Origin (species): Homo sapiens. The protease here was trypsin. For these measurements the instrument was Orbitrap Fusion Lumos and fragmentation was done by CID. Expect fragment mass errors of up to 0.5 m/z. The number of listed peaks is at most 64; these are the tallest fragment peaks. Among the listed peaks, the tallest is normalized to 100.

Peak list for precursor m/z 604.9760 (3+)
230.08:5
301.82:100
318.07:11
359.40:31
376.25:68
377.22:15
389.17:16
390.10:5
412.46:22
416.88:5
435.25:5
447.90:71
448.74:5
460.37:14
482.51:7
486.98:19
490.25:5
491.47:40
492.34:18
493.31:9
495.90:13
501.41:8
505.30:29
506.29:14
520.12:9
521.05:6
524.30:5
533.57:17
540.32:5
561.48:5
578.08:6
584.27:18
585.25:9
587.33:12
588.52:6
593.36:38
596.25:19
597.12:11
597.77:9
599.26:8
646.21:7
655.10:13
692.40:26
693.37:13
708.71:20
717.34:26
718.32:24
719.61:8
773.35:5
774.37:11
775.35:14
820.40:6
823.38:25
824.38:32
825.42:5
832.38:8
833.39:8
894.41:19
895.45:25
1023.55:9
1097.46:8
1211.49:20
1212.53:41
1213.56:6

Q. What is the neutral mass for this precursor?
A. 1811.906 Da, where the mass equals 3 times (m/z − 1.00728).

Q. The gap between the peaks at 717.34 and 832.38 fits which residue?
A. Between the peaks lies a gap of 115.04, matching aspartate (D), for which the residue mass is 115.03.

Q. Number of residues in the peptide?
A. A total of 12 residues.

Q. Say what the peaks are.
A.
301.82,y3++
447.90,b6++
376.25,y1
491.47,b7++
359.40,y4++
505.30,y2
717.34,y4
692.40,b4
823.38,b5
1211.49,b9
894.41,b6
584.27,y3-H2O
377.22,y1 13C
460.37,y6++
495.90,y7++
655.10,b10++
693.37,b4 13C
585.25,y3-H2O 13C
599.26,prec-H2O+++
832.38,y5
561.48,y8++
416.88,y5++

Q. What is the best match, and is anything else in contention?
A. [+229.1629]-DFSLMASDDPEK[+229.1629]
P(correct): 99%
Next best: -

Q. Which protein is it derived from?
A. Arf-GAP with coiled-coil, ANK repeat and PH domain-containing protein 1 (ACAP1, Q15027), residues 718 to 729.

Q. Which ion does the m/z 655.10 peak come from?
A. m/z 655.10: b10++, the first 10 residues (DFSLMASDDP), charge 2+.

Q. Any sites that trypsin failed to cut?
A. No site was missed.